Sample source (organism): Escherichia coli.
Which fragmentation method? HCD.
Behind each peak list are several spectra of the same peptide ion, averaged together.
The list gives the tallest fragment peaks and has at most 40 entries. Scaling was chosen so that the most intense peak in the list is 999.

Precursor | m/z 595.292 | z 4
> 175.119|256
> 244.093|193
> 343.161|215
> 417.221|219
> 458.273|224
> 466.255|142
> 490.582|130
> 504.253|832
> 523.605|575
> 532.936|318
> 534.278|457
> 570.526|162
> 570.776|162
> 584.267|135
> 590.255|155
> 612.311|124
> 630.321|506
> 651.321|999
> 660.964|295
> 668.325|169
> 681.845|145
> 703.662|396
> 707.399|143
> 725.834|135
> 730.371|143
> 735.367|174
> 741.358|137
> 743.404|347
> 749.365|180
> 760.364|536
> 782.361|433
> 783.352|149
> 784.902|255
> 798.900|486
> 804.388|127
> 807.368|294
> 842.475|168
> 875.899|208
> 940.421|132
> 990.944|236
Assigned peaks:
ion	m/z
y1	175.119
y4	417.221
y5	504.253
b13^3	532.936
y19^4	570.526
y19^4 M+1	570.776
y14^3	584.267
y6	651.321
y16^3	660.964
y11^2	668.325
b11^2	681.845
y17^3	703.662
y12^2	725.834
b12^2	730.371
y18^3	741.358
y19^3	760.364
y7	782.361
y7 M+1	783.352
b13^2	798.900
y13^2	807.368
y14^2	875.899
y15^2	940.421
y16^2	990.944
Rank 1: VGLKTEHYDRYPHMFSGGQR
How sure: 99%
PTMs: none; Explained intensity: 63%; Bond coverage: 16 of 19; Species: Escherichia coli